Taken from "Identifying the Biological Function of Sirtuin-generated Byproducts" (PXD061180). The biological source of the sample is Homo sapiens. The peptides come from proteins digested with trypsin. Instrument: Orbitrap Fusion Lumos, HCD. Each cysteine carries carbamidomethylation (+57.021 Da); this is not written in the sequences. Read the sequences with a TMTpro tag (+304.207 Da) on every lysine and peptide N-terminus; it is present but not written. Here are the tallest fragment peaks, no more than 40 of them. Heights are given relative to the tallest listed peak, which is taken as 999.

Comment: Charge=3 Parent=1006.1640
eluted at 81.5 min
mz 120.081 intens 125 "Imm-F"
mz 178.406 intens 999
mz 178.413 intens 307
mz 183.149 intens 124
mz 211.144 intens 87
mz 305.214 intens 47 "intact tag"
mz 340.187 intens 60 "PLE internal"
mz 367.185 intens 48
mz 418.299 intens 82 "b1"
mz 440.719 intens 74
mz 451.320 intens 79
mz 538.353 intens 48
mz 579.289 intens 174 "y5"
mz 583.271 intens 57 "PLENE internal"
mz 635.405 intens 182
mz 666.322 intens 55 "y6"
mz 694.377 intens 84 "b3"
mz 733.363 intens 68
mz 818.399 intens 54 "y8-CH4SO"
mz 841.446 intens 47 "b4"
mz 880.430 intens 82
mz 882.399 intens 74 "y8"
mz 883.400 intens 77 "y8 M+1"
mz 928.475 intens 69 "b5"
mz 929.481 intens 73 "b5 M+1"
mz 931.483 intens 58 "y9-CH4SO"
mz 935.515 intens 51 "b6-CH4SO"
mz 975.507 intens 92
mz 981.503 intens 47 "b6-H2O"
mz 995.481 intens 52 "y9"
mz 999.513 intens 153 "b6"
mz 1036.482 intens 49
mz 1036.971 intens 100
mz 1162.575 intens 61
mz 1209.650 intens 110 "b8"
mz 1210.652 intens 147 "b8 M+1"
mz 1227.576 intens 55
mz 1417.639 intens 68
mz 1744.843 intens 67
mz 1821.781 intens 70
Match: IM(+15.99)EFSAPLPLENETEISESGM(+15.99)TVR
Match confidence: 90%
PTMs: oxidation on M2 and oxidation on M21
Intensity explained: 39%
Bonds covered: 10 of 23
Protein's organism: Homo sapiens
Precursor neutral mass: 3015.470 Da